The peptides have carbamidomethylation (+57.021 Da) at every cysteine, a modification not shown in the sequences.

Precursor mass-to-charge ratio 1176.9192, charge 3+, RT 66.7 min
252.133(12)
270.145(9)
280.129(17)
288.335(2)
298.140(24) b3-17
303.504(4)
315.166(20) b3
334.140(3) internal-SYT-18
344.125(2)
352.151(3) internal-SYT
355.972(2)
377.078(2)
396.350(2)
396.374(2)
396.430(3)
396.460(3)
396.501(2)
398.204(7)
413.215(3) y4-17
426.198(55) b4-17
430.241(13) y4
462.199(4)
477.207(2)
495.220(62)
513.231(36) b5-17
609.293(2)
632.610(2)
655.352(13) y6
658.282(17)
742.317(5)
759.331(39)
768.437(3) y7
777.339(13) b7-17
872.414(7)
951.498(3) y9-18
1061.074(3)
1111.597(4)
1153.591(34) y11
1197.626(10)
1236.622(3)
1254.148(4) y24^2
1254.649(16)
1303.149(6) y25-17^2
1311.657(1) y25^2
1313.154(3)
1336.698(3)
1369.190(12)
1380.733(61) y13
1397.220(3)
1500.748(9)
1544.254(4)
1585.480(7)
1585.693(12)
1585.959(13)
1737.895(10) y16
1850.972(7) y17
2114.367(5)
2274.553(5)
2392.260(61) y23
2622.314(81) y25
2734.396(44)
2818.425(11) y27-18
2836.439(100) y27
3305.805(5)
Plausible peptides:
#1 QSVQSYTIDDGNTGVLIIEDARPSSNLPQPSAR [fairly confident]
Molecular formula: C149H242N44O55 | Error: -3.8 ppm | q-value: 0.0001 | Order taken from the database: Q1-V3, Q4-Y6, T7-I8, G11-L16, I18-D20, A21-R22, P23-N26, P28-Q29, P30-R33

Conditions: Biological source: Schistosoma mansoni. The sample: material: esophageal fragment; time: adult, 45 days after mouse infection. The enzyme used for digestion was trypsin.